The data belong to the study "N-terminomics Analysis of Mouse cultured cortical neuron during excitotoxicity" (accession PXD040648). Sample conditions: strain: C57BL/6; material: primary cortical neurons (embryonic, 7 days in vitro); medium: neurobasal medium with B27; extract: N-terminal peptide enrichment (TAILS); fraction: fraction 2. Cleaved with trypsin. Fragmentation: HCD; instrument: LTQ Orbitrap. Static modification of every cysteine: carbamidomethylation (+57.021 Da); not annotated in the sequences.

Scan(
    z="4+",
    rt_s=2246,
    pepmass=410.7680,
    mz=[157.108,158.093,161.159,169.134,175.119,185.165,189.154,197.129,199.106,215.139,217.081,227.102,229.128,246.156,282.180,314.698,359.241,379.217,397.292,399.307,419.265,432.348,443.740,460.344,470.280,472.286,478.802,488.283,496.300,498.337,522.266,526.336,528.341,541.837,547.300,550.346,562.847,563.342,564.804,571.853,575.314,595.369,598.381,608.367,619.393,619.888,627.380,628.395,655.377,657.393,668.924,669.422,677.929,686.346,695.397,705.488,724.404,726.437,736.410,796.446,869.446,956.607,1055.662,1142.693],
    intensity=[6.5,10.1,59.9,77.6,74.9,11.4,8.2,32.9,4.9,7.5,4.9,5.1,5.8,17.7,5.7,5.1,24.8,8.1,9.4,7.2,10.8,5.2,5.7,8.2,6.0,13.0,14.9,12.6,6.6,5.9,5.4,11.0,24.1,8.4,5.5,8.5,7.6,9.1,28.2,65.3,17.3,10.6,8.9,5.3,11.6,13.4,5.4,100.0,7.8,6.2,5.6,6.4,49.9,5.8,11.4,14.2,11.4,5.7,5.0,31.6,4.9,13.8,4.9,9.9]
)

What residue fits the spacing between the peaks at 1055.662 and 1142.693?
The step is 87.031; serine (S) has residue mass 87.032 and matches it.

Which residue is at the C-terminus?
Arginine, symbol R.

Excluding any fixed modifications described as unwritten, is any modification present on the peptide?
Yes, it carries a deuterated dimethyl label on the N-terminus, a deuterated dimethyl label on K8 and a deuterated dimethyl label on K13.

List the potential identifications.
[Dimethyl:2H(4)]-GVPVISVK[Dimethyl:2H(4)]TSGSK[Dimethyl:2H(4)]ER
Est. probability: 90%
Alternatives: none

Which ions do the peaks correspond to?
157.108 [y1-H2O], 158.093 [y1-NH3], 161.159 [a2], 169.134 [VP-CO internal], 175.119 [y1], 189.154 [b2], 197.129 [VP internal], 419.265 [y11+++], 460.344 [ISVK[Dimethyl:2H(4)] internal], 478.802 [y8++], 528.341 [y9++], 562.847 [y10-H2O++], 563.342 [y10-NH3++], 571.853 [y10++], 608.367 [y5], 619.393 [y11-H2O++], 628.395 [y11++], 668.924 [y12-H2O++], 669.422 [y12-NH3++], 677.929 [y12++], 695.397 [y6], 796.446 [y7], 1055.662 [y9], 1142.693 [y10]

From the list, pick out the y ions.
y1, y5, y6, y7, y8, y9, y10, y11 and y12.